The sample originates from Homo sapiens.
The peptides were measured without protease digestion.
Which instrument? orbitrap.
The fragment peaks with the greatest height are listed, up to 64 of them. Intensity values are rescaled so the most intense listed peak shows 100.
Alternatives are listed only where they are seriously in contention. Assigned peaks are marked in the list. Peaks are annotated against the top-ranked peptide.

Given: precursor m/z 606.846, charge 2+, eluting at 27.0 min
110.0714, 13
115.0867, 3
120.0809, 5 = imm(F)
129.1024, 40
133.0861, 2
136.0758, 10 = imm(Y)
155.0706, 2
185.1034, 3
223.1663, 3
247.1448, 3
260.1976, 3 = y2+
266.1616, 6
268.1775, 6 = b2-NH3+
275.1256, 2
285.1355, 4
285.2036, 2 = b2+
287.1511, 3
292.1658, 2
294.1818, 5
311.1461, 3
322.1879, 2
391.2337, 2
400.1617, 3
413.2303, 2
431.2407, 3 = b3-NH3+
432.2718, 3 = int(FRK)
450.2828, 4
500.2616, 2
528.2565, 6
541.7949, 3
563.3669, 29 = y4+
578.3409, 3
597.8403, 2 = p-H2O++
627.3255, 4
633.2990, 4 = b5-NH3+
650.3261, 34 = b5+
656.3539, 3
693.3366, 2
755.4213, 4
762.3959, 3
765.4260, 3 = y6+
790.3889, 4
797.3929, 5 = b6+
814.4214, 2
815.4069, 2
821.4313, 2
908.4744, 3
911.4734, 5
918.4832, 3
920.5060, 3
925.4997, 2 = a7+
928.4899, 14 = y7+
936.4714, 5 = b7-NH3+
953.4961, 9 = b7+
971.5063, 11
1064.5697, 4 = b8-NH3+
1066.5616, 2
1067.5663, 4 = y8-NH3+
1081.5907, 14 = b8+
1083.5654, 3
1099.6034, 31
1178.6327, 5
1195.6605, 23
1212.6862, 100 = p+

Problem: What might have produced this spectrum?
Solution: KRYSDFRKL, probability 99%
Further peaks fit a co-eluting peptide: KYVKDFHKF, 2+, precursor 606.33. Ions: b2+ 292.1658, y2+ 294.1818, b3+ 391.2337, y5+ 693.3366, y6+ 821.4313, b7+ 918.4832, y7+ 920.5060, y8+ 1083.5654